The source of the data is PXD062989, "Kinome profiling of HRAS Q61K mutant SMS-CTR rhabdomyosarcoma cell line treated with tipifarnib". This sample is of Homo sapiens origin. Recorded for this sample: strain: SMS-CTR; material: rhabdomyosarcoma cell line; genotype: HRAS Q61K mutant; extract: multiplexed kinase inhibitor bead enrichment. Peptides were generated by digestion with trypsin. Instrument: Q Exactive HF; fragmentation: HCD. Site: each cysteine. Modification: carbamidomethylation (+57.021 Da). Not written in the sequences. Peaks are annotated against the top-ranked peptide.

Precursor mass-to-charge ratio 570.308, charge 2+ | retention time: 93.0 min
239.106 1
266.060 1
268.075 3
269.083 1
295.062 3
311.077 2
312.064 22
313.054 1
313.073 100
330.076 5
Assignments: none
Peptide call: VLELFESFR, low